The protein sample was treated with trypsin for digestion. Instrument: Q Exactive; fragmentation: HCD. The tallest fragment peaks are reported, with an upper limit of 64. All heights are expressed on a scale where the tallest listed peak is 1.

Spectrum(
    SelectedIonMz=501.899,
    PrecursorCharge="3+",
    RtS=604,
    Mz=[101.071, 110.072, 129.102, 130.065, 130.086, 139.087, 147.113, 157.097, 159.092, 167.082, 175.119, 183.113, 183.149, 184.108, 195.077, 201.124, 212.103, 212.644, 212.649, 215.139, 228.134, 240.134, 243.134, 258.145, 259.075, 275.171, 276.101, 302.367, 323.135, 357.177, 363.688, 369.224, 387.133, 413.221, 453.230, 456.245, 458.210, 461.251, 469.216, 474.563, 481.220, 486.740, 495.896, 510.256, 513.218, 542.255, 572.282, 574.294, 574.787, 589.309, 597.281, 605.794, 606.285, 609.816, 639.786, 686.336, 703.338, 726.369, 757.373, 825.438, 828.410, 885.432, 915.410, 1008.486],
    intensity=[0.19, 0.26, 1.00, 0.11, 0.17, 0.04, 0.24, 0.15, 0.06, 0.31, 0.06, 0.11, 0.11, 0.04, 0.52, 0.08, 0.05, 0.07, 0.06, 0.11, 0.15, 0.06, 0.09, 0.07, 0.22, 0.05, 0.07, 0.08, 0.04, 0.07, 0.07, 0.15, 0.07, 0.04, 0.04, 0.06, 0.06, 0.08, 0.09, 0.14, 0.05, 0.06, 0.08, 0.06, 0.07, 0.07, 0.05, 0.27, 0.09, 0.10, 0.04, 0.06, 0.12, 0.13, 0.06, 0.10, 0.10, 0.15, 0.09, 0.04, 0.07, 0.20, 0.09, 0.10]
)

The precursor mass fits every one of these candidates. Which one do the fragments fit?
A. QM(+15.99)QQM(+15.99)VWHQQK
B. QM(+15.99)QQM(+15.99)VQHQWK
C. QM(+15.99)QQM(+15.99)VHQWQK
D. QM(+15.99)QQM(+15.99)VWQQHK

Answer C: QM(+15.99)QQM(+15.99)VHQWQK. The b and y ions that match come to 8 for A, 8 for B, 10 for C and 7 for D.

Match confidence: 99%
Peak identities: 101.071 [a1] | 110.072 [imm(H)] | 129.102 [y1-H2O] | 130.086 [y1-NH3] | 147.113 [y1] | 159.092 [imm(W)] | 212.103 [b2-CH4SO] | 258.145 [y2-NH3] | 259.075 [b2-NH3] | 275.171 [y2] | 276.101 [b2] | 363.688 [y5^2+] | 387.133 [b3-NH3] | 413.221 [y6^2+] | 461.251 [y3] | 486.740 [y7^2+] | 495.896 [p-H2O^3+] | 513.218 [b8-H2O^2+] | 542.255 [y8-NH3^2+] | 572.282 [y4-NH3] | 589.309 [y4] | 606.285 [y9-NH3^2+] | 726.369 [y5] | 825.438 [y6]